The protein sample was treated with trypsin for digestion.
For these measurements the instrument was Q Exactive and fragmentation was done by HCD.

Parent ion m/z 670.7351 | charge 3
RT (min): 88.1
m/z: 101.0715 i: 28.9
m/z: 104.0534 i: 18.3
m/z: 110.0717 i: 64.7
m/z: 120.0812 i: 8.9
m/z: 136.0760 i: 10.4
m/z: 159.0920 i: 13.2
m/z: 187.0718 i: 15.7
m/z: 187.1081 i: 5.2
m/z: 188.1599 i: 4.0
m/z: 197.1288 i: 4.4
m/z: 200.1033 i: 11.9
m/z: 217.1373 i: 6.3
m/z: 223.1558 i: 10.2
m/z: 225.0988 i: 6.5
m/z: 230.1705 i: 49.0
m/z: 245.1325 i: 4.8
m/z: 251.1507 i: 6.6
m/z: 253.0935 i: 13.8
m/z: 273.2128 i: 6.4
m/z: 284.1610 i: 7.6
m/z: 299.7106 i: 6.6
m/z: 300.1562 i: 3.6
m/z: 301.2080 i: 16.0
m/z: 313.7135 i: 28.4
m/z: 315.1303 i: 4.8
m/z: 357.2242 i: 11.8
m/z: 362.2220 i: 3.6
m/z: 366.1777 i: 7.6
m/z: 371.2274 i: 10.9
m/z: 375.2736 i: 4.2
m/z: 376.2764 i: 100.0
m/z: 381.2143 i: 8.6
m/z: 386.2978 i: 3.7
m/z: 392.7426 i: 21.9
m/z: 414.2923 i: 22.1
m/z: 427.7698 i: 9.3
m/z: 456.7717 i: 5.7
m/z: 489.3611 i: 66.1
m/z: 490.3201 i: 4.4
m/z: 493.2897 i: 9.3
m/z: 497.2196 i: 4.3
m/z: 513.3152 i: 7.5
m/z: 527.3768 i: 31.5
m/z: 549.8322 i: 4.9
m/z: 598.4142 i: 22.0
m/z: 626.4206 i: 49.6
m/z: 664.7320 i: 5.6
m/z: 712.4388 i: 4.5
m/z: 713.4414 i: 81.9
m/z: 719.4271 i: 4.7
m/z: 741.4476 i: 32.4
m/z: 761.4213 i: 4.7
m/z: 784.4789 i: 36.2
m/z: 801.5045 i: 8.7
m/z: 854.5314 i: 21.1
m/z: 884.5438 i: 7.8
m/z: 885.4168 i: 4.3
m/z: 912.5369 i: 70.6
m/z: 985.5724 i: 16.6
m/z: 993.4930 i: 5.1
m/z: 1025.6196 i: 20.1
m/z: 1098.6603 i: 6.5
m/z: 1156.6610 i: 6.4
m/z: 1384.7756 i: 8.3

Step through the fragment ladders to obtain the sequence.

The precursor, m/z 670.7351 with charge state 3+, has neutral mass 2009.183 Da.

Reading from the C-terminal end, the y series starts at water plus a proton (19.018):
y1 376.2764: +357.2586 = K(+229.16)
y2 489.3611: +113.0847 = L/I
y3 626.4206: +137.0595 = H
y4 741.4476: +115.0270 = D
y5 854.5314: +113.0838 = L/I
y6 985.5724: +131.0410 = M
y7 1098.6603: +113.0879 = L/I
Between the last y ion and the whole peptide (MH+): 911.53 = an unassigned stretch

Beginning at a proton (1.007), read the b ions from the N-terminus:
b1 301.2080: +300.2007 = A with the terminal +229.16
b2 414.2923: +113.0843 = L/I
b3 527.3768: +113.0845 = L/I
b4 598.4142: +71.0374 = A
b5 713.4414: +115.0272 = D
b6 784.4789: +71.0375 = A
b7 912.5369: +128.0580 = Q
b8 1025.6196: +113.0827 = L/I
b9 1156.6610: +131.0414 = M
b11 1384.7756: +228.1146 = tentatively D + L/I, or E + V, order unknown
From: last b ion; to: whole peptide (MH+ - H2O); difference: 607.40 = an unassigned stretch

The match is the peptide (tmt)-ALLADAQIMLDHIK(tmt). Its calculated mass is 2009.175 Da. The steps do not tell L from I, so the letters chosen there are not shown by the ladders.

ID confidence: 99%
Peaks accounted for: 376.2764 [y1+] | 489.3611 [y2+] | 626.4206 [y3+] | 313.7135 [y3++] | 741.4476 [y4+] | 371.2274 [y4++] | 854.5314 [y5+] | 427.7698 [y5++] | 985.5724 [y6+] | 493.2897 [y6++] | 1098.6603 [y7+] | 549.8322 [y7++] | 301.2080 [b1+] | 414.2923 [b2+] | 527.3768 [b3+] | 598.4142 [b4+] | 713.4414 [b5+] | 784.4789 [b6+] | 912.5369 [b7+] | 1025.6196 [b8+] | 1156.6610 [b9+] | 1384.7756 [b11+] | 761.4213 [b12++] | 362.2220 [y4-H2O++] | 273.2128 [a1+] | 386.2978 [a2+] | 884.5438 [a7+] | 664.7320 [p-H2O+++] | 187.0718 [internal AD] | 200.1033 [internal AQ] | 217.1373 [internal IM-CO] | 223.1558 [internal HI-CO] | 225.0988 [internal DH-CO] | 245.1325 [internal IM] | 251.1507 [internal HI] | 253.0935 [internal DH] | 300.1562 [internal LAD] | 315.1303 [internal DAQ] | 366.1777 [internal LDH] | 497.2196 [internal MLDH] | 101.0715 [immonium Q] | 104.0534 [immonium M] | 110.0717 [immonium H] | 230.1705 [tag ion]